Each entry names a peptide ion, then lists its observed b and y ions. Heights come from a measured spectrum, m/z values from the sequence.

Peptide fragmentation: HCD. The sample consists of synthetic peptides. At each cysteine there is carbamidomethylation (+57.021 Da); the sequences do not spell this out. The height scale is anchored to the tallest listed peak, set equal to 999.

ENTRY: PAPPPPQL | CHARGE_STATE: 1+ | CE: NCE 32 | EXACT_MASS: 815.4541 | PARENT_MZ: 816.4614
#,Peak m/z,I,Annotation
1,169.097,40,b2
2,260.160,10,y2
3,266.150,40,b3
4,357.213,140,y3
5,363.203,60,b4
6,454.266,719,y4
7,460.255,20,b5
8,551.319,470,y5
9,648.372,999,y6

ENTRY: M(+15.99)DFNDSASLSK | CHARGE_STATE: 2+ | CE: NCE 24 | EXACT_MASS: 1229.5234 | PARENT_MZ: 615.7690
#,Peak m/z,I,Annotation
1,147.113,150,y1
2,234.145,589,y2
3,263.070,999,b2
4,347.229,200,y3
5,410.138,719,b3
6,434.261,360,y4
7,484.738,100,y9^2
8,505.298,220,y5
9,524.181,180,b4
10,592.330,460,y6
11,639.208,190,b5
12,707.357,460,y7
13,726.240,40,b6
14,797.277,50,b7
15,821.400,879,y8
16,884.309,30,b8
17,968.468,609,y9
18,997.393,40,b9
19,1083.495,180,y10

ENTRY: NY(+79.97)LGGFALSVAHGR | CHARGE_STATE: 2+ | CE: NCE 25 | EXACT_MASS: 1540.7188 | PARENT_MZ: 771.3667
#,Peak m/z,I,Annotation
1,175.119,130,y1
2,232.140,330,y2
3,358.080,769,b2
4,369.199,140,y3
5,440.236,360,y4
6,471.164,529,b3
7,528.185,130,b4
8,539.305,100,y5
9,592.830,430,y12^2
10,626.337,539,y6
11,714.345,300,y13^2
12,732.275,80,b6
13,739.421,310,y7
14,810.458,390,y8
15,957.526,130,y9
16,1014.548,120,y10
17,1071.569,999,y11
18,1184.653,559,y12
19,1310.593,90,b12

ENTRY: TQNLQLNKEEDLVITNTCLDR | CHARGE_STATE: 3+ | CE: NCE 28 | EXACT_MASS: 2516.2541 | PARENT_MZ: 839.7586
#,Peak m/z,I,Annotation
1,175.119,158,y1
2,230.114,237,b2
3,344.156,79,b3
4,457.241,105,b4
5,535.285,26,b9^2
6,563.261,105,y4
7,599.807,53,b10^2
8,657.320,579,b11^2
9,664.308,158,y5
10,713.862,210,b12^2
11,763.396,79,b13^2
12,778.351,368,y6
13,812.426,53,b7
14,879.399,841,y7
15,992.483,999,y8
16,1087.560,53,y18^2
17,1091.551,263,y9
18,1144.581,105,y19^2
19,1198.606,53,b10
20,1313.633,158,b11
21,1426.717,53,b12
22,1525.786,79,b13

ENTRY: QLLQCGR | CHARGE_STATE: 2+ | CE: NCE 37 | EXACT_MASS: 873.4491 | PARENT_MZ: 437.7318
#,Peak m/z,I,Annotation
1,175.119,190,y1
2,232.140,200,y2
3,242.150,140,b2
4,355.234,30,b3
5,392.171,480,y3
6,520.230,599,y4
7,633.314,999,y5
8,746.398,140,y6

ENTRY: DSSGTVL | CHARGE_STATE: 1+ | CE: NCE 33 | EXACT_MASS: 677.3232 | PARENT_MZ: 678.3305
#,Peak m/z,I,Annotation
1,203.066,512,b2
2,231.170,666,y2
3,290.098,282,b3
4,347.120,333,b4
5,448.167,999,b5

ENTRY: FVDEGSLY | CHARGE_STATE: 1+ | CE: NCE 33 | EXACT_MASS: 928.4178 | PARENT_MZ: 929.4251
#,Peak m/z,I,Annotation
1,182.081,100,y1
2,247.144,539,b2
3,295.165,250,y2
4,362.171,999,b3
5,491.214,190,b4
6,548.235,130,b5
7,568.261,30,y5
8,635.267,190,b6
9,748.351,40,b7

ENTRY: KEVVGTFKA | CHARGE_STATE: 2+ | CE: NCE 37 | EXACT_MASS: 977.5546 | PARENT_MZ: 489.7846
#,Peak m/z,I,Annotation
1,218.150,999,y2
2,257.155,77,b5^2
3,258.145,461,b2
4,357.213,461,b3
5,365.218,307,y3
6,381.213,384,b7^2
7,456.282,154,b4
8,466.266,77,y4
9,513.303,77,b5
10,523.287,461,y5
11,614.351,231,b6
12,622.356,384,y6
13,721.424,384,y7
14,761.419,231,b7
15,850.467,307,y8

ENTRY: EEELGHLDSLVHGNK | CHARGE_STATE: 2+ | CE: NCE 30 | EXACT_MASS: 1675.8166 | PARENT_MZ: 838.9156
#,Peak m/z,I,Annotation
1,147.113,100,y1
2,259.092,100,b2
3,261.156,75,y2
4,318.177,350,y3
5,388.135,200,b3
6,455.236,475,y4
7,554.305,125,y5
8,560.299,200,y10^2
9,588.810,225,y11^2
10,645.352,250,y12^2
11,680.331,75,b12^2
12,695.299,225,b6
13,708.841,100,b13^2
14,709.873,175,y13^2
15,754.421,200,y7
16,765.863,175,b14^2
17,774.394,999,y14^2
18,808.384,200,b7
19,869.448,275,y8
20,923.411,125,b8
21,982.532,300,y9
22,1010.443,25,b9
23,1119.591,175,y10
24,1123.527,100,b10
25,1176.612,375,y11
26,1222.595,250,b11
27,1289.696,75,y12
28,1359.654,125,b12

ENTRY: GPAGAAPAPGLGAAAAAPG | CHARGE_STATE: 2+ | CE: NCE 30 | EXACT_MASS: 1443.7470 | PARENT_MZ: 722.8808
#,Peak m/z,I,Annotation
1,155.081,130,b2
2,173.092,30,y2
3,226.119,50,b3
4,244.129,999,y3
5,283.140,10,b4
6,315.166,100,y4
7,354.177,40,b5
8,425.214,70,b6
9,522.267,30,b7
10,593.304,80,b8
11,747.378,10,b10
12,852.457,30,y11
13,860.462,30,b11
14,917.484,40,b12
15,988.521,60,b13
16,1059.558,40,b14
17,1130.595,60,b15
18,1201.632,200,b16

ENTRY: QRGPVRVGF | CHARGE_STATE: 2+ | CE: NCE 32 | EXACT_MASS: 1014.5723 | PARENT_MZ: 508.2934
#,Peak m/z,I,Annotation
1,166.086,549,y1
2,223.108,320,y2
3,285.167,220,b2
4,322.176,70,y3
5,337.703,40,y6^2
6,342.188,40,b3
7,347.709,330,b6^2
8,366.214,60,y7^2
9,397.243,40,b7^2
10,425.754,240,b8^2
11,444.264,60,y8^2
12,478.277,170,y4
13,538.310,130,b5
14,577.346,50,y5
15,674.398,130,y6
16,731.420,999,y7

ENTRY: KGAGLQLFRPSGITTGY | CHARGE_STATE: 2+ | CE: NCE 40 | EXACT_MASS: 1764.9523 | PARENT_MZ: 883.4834
#,Peak m/z,I,Annotation
1,182.081,999,y1
2,186.124,224,b2
3,239.103,775,y2
4,257.161,431,b3
5,314.182,310,b4
6,340.150,293,y3
7,427.266,379,b5
8,555.325,189,b6
9,606.846,172,b12^2
10,663.388,172,b13^2
11,668.409,172,b7
12,795.388,189,y8
13,815.477,138,b8
14,951.489,224,y9
15,971.578,189,b9
16,1098.558,482,y10
17,1211.642,379,y11
18,1339.700,293,y12
19,1509.806,155,y14

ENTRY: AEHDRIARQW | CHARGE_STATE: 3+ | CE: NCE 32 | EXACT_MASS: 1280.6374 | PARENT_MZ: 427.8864
#,Peak m/z,I,Annotation
1,201.087,80,b2
2,205.097,50,y1
3,305.141,30,b5^2
4,333.156,10,y2
5,338.146,20,b3
6,415.243,310,y6^2
7,472.757,390,y7^2
8,475.252,20,b8^2
9,489.257,40,y3
10,541.286,999,y8^2
11,560.294,110,y4
12,605.807,390,y9^2
13,673.378,90,y5

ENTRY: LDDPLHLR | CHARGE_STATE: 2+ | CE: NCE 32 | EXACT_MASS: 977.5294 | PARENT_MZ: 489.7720
#,Peak m/z,I,Annotation
1,175.119,100,y1
2,229.118,250,b2
3,269.677,20,y4^2
4,288.203,100,y2
5,318.203,490,y5^2
6,344.145,110,b3
7,375.716,210,y6^2
8,425.262,310,y3
9,433.230,80,y7^2
10,441.198,30,b4
11,538.346,160,y4
12,635.399,999,y5
13,691.341,20,b6
14,750.426,290,y6
15,865.453,270,y7